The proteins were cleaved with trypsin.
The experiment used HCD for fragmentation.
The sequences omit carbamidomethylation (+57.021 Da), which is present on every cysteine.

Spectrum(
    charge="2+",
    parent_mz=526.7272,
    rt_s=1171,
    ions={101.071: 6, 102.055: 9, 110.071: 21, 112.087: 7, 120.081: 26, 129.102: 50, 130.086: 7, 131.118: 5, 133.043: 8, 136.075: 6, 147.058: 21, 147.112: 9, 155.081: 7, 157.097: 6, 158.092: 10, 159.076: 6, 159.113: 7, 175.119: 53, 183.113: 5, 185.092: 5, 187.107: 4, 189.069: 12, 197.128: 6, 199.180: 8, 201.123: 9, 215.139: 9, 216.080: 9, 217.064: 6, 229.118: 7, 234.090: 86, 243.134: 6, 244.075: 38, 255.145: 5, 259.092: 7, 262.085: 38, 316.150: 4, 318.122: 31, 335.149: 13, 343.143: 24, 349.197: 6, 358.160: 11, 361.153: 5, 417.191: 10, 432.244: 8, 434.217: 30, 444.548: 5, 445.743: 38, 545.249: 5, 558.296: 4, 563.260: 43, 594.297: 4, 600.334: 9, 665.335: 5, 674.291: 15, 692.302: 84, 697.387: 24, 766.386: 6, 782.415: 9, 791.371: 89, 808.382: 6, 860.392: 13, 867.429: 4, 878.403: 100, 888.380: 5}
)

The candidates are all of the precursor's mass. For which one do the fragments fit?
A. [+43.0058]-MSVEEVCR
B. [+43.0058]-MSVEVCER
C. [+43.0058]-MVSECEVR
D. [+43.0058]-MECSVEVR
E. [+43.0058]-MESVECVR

(A)
Matched fragment ions of the b and y series: 9 for A, 7 for B, 5 for C, 2 for D and 4 for E.

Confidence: 99%
Peak assignments: [(878.40, "y7"), (791.37, "y6"), (234.09, "a2"), (692.30, "y5"), (175.12, "y1"), (563.26, "y4"), (262.09, "b2"), (244.08, "b2-H2O"), (318.12, "y2-NH3"), (434.22, "y3"), (343.14, "b3-H2O"), (147.06, "a1"), (674.29, "y5-H2O"), (335.15, "y2"), (860.39, "y7-H2O"), (358.16, "int(VEE)"), (158.09, "y1-NH3"), (417.19, "y3-NH3"), (102.06, "imm(E)"), (201.12, "int(VE-CO)"), (133.04, "imm(C(cam))"), (112.09, "imm(R-NH3)"), (229.12, "int(VE)"), (159.11, "int(SV-CO)"), (259.09, "int(EE)"), (361.15, "b3"), (545.25, "y4-H2O"), (316.15, "int(SVE)"), (187.11, "int(SV)")]